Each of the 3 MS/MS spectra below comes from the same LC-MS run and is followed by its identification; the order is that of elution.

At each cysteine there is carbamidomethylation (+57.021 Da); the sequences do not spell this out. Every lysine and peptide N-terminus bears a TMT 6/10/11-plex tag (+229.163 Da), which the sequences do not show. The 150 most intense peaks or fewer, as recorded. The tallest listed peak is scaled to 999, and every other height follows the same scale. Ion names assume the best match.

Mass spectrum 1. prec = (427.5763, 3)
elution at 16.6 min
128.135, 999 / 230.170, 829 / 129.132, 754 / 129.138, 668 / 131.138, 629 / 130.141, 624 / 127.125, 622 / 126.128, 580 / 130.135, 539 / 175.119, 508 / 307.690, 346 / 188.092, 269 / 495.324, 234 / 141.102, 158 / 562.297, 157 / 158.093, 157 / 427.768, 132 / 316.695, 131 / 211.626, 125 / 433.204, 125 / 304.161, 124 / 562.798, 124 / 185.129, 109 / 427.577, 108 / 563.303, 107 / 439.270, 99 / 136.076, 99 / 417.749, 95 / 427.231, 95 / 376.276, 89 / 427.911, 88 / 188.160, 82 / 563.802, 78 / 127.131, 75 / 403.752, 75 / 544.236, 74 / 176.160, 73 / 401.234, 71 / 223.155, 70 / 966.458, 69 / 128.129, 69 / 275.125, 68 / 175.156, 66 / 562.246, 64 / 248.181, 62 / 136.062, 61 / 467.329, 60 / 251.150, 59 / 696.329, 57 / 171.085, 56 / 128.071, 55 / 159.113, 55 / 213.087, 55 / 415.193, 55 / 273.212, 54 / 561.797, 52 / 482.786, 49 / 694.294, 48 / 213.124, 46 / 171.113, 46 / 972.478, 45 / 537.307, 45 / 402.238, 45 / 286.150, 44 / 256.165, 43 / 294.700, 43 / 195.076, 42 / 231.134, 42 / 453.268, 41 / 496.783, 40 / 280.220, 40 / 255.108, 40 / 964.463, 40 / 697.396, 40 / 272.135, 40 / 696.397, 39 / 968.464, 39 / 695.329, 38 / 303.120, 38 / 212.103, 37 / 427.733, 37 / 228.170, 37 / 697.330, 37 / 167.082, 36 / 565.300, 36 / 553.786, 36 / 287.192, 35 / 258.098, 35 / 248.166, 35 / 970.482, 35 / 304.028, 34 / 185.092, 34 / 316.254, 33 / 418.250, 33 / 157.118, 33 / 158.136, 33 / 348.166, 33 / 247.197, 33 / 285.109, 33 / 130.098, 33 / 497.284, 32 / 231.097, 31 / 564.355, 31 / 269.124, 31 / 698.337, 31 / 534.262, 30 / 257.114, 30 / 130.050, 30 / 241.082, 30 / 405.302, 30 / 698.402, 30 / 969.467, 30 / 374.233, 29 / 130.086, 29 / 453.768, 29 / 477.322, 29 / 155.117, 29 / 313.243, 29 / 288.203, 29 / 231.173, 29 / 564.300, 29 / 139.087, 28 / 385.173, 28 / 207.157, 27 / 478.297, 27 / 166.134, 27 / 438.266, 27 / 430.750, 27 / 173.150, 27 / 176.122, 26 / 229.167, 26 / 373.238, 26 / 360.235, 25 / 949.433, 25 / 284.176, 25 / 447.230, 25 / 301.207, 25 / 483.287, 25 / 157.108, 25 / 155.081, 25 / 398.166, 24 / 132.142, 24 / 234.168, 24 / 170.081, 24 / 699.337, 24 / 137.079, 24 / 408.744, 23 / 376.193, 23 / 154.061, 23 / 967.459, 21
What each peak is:
ion	m/z
y1 +R	175.119
y3 +SN	376.193
y4 +A	447.230
y5 +S	534.262
y6 +C	694.294
b2(2+) +KC	374.233
b3(2+) +S	417.749
b4(2+) +A	453.268
b5(2+) +S	496.783
y1-18	157.108
y1-17	158.093
y2-17	272.135
b3-18(2+)	408.744
precursor(3+)	427.577
tag ion	230.170
reporter ion	126.128
reporter ion	127.125
reporter ion	127.131
reporter ion	128.129
reporter ion	128.135
reporter ion	129.132
reporter ion	129.138
reporter ion	130.135
reporter ion	130.141
reporter ion	131.138
reporter ion isotope	132.142
y1 isotope	176.122
tag ion isotope	231.173
b3(2+) isotope	418.250
precursor(3+) isotope	427.911
b4(2+) isotope	453.768
b5(2+) isotope	497.284
Potential peptides:
* KCSASNR: 90%

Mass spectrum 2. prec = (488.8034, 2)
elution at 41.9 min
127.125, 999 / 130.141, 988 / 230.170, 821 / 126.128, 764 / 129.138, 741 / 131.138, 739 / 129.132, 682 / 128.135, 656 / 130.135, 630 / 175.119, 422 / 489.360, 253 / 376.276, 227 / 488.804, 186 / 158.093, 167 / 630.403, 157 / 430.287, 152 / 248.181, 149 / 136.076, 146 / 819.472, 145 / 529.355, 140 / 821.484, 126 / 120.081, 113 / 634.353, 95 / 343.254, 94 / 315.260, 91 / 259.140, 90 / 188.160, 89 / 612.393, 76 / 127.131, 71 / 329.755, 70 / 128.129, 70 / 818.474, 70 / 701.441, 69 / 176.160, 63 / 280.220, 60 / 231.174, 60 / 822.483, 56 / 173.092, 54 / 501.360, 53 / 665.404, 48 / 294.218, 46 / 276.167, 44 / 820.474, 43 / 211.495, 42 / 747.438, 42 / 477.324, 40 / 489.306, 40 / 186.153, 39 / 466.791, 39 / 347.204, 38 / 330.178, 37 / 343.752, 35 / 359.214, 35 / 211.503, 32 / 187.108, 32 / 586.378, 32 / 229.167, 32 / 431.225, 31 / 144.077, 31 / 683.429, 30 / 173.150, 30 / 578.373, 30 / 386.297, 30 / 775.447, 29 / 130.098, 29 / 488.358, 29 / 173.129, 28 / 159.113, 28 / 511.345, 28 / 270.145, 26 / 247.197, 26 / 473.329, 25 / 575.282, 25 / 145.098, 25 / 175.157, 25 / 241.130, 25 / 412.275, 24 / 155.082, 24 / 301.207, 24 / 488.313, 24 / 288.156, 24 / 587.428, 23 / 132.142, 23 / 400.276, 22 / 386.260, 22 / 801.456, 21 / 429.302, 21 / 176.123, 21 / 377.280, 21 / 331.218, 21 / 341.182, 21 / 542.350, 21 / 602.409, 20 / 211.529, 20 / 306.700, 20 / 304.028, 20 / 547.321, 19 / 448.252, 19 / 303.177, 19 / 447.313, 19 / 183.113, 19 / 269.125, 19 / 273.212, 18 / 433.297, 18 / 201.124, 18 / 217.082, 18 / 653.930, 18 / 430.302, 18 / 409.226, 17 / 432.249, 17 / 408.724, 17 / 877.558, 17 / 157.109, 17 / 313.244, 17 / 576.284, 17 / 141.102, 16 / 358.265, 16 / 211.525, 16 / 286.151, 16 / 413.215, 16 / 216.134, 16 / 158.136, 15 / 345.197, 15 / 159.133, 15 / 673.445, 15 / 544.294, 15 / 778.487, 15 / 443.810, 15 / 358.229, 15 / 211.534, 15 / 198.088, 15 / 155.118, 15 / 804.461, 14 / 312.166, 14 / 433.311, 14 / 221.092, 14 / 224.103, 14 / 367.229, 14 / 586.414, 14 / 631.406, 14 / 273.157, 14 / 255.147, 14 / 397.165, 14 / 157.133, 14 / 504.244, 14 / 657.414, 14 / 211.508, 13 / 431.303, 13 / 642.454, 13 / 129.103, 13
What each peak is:
ion	m/z
y1 +R	175.119
y2 +T	276.167
y3 +A	347.204
y4 +T	448.252
y5 +V	547.321
y6 +S	634.353
b1 +L	343.254
b2 +S	430.287
b3 +V	529.355
b4 +T	630.403
b5 +A	701.441
y1-18	157.109
y1-17	158.093
y2-17	259.140
y3-17	330.178
y4-17	431.225
b2-18	412.275
b3-18	511.345
b4-18	612.393
b5-18	683.429
a1	315.260
a3	501.360
a4	602.409
a5	673.445
precursor(2+)	488.804
SVT-18 internal	270.145
SVT internal	288.156
tag ion	230.170
reporter ion	126.128
reporter ion	127.125
reporter ion	127.131
reporter ion	128.129
reporter ion	128.135
reporter ion	129.132
reporter ion	129.138
reporter ion	130.135
reporter ion	130.141
reporter ion	131.138
reporter ion isotope	132.142
y1 isotope	176.123
tag ion isotope	231.174
precursor(2+) isotope	489.306
b4 isotope	631.406
Potential peptides:
* LSVTATR: 99%

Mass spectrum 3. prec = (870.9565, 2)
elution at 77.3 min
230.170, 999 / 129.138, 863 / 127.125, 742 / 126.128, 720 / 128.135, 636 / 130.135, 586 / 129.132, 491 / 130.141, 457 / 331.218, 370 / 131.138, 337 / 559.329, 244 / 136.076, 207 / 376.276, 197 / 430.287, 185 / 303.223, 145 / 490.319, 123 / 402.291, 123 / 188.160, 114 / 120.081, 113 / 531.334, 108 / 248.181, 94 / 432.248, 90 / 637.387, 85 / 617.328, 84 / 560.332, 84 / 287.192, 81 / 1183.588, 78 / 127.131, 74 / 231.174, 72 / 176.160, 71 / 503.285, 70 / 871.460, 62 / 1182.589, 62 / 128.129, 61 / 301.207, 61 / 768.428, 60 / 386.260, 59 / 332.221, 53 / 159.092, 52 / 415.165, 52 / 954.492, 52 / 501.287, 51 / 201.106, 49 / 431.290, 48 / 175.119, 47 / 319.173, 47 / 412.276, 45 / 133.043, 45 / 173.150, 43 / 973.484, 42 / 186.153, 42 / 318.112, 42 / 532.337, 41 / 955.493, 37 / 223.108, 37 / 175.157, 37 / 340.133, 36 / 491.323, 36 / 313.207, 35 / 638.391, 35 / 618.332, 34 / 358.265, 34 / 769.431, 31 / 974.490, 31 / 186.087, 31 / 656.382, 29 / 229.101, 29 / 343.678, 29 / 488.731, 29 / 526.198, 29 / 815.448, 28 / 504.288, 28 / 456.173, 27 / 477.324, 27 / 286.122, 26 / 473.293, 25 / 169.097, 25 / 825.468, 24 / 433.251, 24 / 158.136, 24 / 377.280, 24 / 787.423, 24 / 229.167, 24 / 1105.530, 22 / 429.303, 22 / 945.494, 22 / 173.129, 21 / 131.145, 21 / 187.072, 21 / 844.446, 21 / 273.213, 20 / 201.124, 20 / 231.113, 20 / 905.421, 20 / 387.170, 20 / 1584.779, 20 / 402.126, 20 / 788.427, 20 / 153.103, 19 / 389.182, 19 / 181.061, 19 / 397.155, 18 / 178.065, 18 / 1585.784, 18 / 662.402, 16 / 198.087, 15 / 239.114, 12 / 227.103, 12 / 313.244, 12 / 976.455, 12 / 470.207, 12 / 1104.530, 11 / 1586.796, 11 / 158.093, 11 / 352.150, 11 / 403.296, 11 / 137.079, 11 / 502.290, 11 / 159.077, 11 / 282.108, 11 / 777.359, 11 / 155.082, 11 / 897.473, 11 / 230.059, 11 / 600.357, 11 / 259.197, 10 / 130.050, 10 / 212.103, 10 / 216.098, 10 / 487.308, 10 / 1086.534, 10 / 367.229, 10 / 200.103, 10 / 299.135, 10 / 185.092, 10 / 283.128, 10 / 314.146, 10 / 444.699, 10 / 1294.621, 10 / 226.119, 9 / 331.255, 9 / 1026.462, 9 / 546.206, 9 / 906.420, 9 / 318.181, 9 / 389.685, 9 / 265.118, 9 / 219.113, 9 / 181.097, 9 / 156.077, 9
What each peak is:
ion	m/z
y1 +K	376.276
y2 +N	490.319
y3 +F	637.387
y4 +M	768.428
y5 +E	897.473
y6 +G	954.492
y8 +PM	1182.589
b1 +T	331.218
b2 +V	430.287
b3 +E	559.329
b4 +P	656.382
b5 +M	787.423
b6 +G	844.446
b7 +E	973.484
b8 +M	1104.530
y1-18	358.265
y2-17	473.293
b2-18	412.276
a1	303.223
a2	402.291
a3	531.334
a7	945.494
PMG internal	286.122
MGE internal	318.112
EPMG internal	415.165
PMGEM internal	546.206
F immonium	120.081
tag ion	230.170
reporter ion	126.128
reporter ion	127.125
reporter ion	127.131
reporter ion	128.129
reporter ion	128.135
reporter ion	129.132
reporter ion	129.138
reporter ion	130.135
reporter ion	130.141
reporter ion	131.138
reporter ion	131.145
tag ion isotope	231.174
b1 isotope	332.221
y1 isotope	377.280
a2 isotope	403.296
b2 isotope	431.290
y2 isotope	491.323
a3 isotope	532.337
b3 isotope	560.332
y3 isotope	638.391
y4 isotope	769.431
b5 isotope	788.427
y6 isotope	955.493
b7 isotope	974.490
y8 isotope	1183.588
Potential peptides:
* TVEPMGEMFNK: 99%

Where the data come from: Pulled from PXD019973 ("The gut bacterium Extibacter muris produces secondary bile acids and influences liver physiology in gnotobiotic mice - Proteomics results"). The sample was taken from Mus musculus. Sample details: material: liver. The proteins had been digested by trypsin. The mass spectrometer used for acquisition was Q Exactive HF.